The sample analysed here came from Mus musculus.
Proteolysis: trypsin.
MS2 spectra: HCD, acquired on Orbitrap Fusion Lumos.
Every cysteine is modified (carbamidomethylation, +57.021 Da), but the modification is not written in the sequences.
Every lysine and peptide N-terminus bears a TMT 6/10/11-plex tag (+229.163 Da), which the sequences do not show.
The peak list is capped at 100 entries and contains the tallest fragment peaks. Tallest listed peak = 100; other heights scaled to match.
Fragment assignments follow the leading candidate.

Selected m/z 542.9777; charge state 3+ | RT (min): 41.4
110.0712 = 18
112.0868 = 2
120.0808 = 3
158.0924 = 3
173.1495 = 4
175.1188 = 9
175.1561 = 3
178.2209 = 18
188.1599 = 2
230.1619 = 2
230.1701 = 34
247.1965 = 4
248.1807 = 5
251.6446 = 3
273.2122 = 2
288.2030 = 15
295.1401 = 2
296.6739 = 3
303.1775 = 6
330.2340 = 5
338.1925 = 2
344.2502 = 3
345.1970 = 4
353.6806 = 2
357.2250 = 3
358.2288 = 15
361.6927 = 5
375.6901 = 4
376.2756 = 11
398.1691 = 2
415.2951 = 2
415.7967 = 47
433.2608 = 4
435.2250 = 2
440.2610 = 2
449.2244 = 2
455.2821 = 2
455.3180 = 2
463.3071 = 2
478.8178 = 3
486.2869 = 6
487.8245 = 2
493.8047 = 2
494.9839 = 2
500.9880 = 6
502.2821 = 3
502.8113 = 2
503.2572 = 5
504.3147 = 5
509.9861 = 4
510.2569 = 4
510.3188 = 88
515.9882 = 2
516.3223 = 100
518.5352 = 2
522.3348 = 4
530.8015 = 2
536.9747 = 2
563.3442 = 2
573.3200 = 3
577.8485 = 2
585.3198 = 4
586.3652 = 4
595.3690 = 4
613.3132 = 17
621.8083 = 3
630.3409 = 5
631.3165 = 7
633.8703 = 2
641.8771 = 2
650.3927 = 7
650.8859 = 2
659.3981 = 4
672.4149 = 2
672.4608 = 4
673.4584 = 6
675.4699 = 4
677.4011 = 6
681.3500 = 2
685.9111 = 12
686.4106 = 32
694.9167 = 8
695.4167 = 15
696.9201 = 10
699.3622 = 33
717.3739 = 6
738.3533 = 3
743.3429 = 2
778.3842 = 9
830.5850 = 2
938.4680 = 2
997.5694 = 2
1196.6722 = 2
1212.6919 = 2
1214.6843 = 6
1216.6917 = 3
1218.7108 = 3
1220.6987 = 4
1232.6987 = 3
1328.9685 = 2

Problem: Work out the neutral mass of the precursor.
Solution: (m/z − 1.00728) × 3 = 1625.911 Da.

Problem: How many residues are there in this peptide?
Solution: 8 residues long.

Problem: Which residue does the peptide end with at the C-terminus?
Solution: Lysine, i.e. K.

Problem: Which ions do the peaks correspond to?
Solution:
m/z 510.32: precursor-H3PO4(3+)
m/z 415.80: y3(2+)
m/z 230.17: cleaved tag
m/z 699.36: b5-H3PO4
m/z 613.31: b4-NH3
m/z 358.23: b1
m/z 376.28: y1
m/z 486.29: b2
m/z 330.23: a1
m/z 630.34: b4
m/z 586.37: y7-H3PO4(2+)
m/z 522.33: y6-H3PO4(2+)
m/z 573.32: b3
m/z 478.82: y5-H3PO4(2+)
m/z 536.97: precursor-H2O(3+)
m/z 830.59: y3

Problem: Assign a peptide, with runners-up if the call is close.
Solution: QQSGS[+79.9663]PKK
Chance of being right: 99%

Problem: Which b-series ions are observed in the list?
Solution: b1, b2, b3 and b4.

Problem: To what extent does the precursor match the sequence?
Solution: Computed m/z 542.9776, giving +0.1 ppm error.

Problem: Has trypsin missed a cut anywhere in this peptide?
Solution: The number of missed sites is 1: after K7.